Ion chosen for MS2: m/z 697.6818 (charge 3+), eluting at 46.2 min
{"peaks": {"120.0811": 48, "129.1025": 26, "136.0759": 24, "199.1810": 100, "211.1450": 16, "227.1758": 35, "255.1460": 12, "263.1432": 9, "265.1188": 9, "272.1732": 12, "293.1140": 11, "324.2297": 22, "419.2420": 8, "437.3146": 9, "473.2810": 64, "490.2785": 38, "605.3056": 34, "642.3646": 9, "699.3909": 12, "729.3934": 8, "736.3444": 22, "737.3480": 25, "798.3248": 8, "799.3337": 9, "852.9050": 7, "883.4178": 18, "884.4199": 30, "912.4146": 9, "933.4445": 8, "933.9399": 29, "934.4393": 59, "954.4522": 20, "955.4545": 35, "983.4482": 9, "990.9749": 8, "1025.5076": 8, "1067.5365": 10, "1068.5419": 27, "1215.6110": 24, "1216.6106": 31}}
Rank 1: IIYEDDKFLAFMDAFPR
Chance of being right: 0.99
Mods: none
Protein match: HIT domain-containing protein (MMP0331, Q6M0E0)
Residues: 16-32
Taxon: Methanococcus maripaludis
Stretches of unproven order: Y3-F8, P16-R17
Labelled peaks:
- Imm-F, 120.0811
- Imm-Y, 136.0759
- a2, 199.1810
- b2, 227.1758
- y2-NH3, 255.1460
- int. YE-CO, 265.1188
- y2, 272.1732
- int. YE, 293.1140
- y3, 419.2420
- y4, 490.2785
- y5, 605.3056
- y6, 736.3444
- y7, 883.4178
- y8, 954.4522
- y9, 1067.5365

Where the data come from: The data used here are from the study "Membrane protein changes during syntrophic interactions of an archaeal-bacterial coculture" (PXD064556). Species listed for the study: Nitratidesulfovibrio vulgaris str. Hildenborough and Methanococcus maripaludis S2. The digestion used trypsin. MS instrument: Orbitrap Exploris 480 | fragmentation: HCD.